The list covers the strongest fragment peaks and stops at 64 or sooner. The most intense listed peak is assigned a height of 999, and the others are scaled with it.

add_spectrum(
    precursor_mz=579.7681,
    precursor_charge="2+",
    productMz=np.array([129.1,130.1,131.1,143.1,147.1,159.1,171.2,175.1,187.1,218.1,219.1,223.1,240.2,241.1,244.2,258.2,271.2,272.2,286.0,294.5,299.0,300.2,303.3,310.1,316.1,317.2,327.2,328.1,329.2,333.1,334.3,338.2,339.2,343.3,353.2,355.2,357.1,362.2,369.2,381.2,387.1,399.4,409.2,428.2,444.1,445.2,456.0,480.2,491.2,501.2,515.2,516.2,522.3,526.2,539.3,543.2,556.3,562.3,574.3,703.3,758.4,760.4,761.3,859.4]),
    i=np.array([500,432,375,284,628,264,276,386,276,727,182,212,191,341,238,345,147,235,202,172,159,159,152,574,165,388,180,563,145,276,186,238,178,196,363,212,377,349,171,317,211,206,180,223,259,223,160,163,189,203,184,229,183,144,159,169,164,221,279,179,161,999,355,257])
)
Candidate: (-h2o)-EESAGEEQVAK
Confidence: very high, 99%
PTMs: dehydration on the N-terminus; Molecular formula: C47H75N13O21; Matched intensity: 39%; Bonds covered: 9 of 10; Neutral mass: 1157.522 Da; Residues the ladder does not order: E1-E2
Peak identities:
129.1: y1-H2O
147.1: y1
218.1: y2
223.1: b2-H2O
241.1: b2
300.2: y3-NH3 or a3
310.1: b3-H2O
317.2: y3
328.1: b3
381.2: b4-H2O or y7²⁺
428.2: y4-NH3
445.2: y4
556.3: y5-H2O
574.3: y5
703.3: y6
760.4: y7
761.3: y7 M+1

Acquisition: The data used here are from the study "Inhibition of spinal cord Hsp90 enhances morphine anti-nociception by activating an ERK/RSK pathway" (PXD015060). The sample originates from Mus musculus. Sample conditions: material: spinal cord lysate; extract: SDS-PAGE gel slice, in-gel trypsin digest. The peptides were measured on Orbitrap Fusion Lumos. Fragment m/z values are accurate only to about 0.5.